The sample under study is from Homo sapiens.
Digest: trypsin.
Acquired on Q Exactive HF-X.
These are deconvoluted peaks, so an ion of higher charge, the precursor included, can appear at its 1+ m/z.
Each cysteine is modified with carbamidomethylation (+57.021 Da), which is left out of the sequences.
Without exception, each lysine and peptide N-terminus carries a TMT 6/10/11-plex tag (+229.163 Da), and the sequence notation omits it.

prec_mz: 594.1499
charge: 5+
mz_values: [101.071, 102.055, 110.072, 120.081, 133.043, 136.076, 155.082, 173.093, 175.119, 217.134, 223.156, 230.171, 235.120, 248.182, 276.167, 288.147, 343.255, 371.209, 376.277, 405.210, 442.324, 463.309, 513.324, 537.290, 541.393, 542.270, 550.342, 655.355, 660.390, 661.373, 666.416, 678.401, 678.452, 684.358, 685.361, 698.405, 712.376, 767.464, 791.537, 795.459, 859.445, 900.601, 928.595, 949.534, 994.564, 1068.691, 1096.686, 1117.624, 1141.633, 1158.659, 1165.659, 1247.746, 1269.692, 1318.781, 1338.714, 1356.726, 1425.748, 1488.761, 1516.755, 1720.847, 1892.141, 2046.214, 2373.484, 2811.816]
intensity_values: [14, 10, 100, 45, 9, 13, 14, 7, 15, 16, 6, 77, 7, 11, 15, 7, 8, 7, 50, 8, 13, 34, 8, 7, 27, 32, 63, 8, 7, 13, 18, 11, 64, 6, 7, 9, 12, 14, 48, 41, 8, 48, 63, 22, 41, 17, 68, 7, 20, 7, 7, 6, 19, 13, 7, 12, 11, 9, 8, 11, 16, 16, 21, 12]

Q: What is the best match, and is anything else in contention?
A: IVVHLHPAPPNKEPGPFQSSK (very high)

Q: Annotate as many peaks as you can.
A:
ion	m/z
y1	376.28
y2	463.31
y3	550.34
y4	678.40
b1	343.26
b2	442.32
b3	541.39
b4	678.45
b5	791.54
b6	928.60
b7++	513.32
b8	1096.69
y2-H2O++	223.16
y4-H2O	660.39
y4-NH3	661.37
a6	900.60
a8	1068.69
int PG	155.08
int HP	235.12
int PPNK	666.42
int PNKE	698.41
int PPNKE	795.46
Imm-Q	101.07
Imm-E	102.06
Imm-H	110.07
Imm-F	120.08
whole tag	230.17

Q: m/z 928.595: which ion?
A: The peak at m/z 928.595 comes from b6, that is, the first 6 residues (IVVHLH), charge 1+.

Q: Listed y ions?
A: y1, y2, y3 and y4.

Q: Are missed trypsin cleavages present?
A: The peptide has 1, after K12.